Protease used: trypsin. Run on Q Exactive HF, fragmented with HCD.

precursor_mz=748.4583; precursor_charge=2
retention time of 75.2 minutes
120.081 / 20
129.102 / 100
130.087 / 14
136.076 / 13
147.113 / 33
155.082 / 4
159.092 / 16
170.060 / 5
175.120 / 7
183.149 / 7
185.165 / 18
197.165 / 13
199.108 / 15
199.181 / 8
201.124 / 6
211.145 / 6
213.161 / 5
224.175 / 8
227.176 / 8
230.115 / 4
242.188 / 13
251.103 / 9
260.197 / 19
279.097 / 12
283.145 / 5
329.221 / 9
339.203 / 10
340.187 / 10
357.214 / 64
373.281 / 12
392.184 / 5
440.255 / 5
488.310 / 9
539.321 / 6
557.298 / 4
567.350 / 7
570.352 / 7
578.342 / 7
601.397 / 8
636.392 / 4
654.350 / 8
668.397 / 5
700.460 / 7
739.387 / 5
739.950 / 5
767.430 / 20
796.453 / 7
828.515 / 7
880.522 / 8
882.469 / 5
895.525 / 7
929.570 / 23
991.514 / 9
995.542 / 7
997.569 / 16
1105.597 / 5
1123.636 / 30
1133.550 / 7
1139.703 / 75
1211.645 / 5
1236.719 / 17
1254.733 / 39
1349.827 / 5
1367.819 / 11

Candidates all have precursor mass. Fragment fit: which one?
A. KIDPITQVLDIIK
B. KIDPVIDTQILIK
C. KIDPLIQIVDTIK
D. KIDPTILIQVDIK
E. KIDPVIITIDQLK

A. Matches among the b and y ions: 20 for A, 12 for B, 12 for C, 12 for D and 10 for E.

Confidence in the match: confident
What each peak is: 129.102 = y1-H2O+; 130.087 = y1-NH3+; 147.113 = y1+; 183.149 = internal-PI-CO; 185.165 = internal-VL-CO; 199.181 = internal-II-CO; 211.145 = internal-PI; 213.161 = internal-VL; 224.175 = b2-H2O+; 227.176 = internal-II; 230.115 = internal-TQ; 242.188 = b2+; 260.197 = y2+; 329.221 = a3+; 339.203 = b3-H2O+; 340.187 = b3-NH3+; 357.214 = b3+; 373.281 = y3+; 488.310 = y4+; 539.321 = internal-PITQV; 567.350 = b5+; 570.352 = y10++; 601.397 = y5+; 668.397 = b6+; 700.460 = y6+; 739.950 = parent-NH3++; 796.453 = b7+; 828.515 = y7+; 895.525 = b8+; 929.570 = y8+; 1123.636 = b10+; 1139.703 = y10+; 1236.719 = b11+; 1254.733 = y11+; 1367.819 = y12+